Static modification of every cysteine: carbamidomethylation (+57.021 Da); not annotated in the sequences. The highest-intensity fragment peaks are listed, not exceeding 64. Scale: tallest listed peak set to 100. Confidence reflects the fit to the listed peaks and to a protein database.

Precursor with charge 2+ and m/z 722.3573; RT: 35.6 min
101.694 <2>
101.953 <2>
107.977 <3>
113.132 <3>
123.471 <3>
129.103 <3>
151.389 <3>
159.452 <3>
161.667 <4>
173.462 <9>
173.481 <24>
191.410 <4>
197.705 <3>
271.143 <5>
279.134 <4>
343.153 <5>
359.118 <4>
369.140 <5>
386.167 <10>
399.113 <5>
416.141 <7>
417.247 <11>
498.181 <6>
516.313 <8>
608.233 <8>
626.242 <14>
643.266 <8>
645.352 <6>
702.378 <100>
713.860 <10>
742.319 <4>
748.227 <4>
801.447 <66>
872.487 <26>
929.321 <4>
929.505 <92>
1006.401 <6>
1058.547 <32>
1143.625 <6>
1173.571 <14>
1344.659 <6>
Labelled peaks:
417.247	y3 +LER
516.313	y4 +V
645.352	y5 +E
702.378	y6 +G
801.447	y7 +V
872.487	y8 +A
929.505	y9 +G
1058.547	y10 +E
1173.571	y11 +D
1344.659	y13 +GN
271.143	b3 +VGN
386.167	b4 +D
643.266	b7 +EGA
369.140	b4-NH3
498.181	b5-NH3
626.242	b7-NH3
129.103	a2
359.118	NDE internal
416.141	GNDE internal
Putative peptide: VGNDEGAVGEVLER (0.99)
Mods: none
Chemical formula: C59H98N18O24
Monoisotopic mass: 1442.7001 Da
Share of listed intensity explained: 78%
Bond coverage: 10 of 13
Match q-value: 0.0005
Protein match: Nucleotide-sugar phosphatase (SJAG_04579, B6K773)
Position in protein: 276-289
Species: Schizosaccharomyces japonicus
Observed mass: 1442.700 Da
Residues whose order the peaks leave open: G2-N3, L12-R14

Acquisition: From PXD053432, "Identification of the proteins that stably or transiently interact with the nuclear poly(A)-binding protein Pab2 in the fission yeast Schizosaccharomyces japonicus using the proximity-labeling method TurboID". The material is from Schizosaccharomyces japonicus. Digestion: trypsin. Run on Orbitrap Fusion, fragmented with HCD.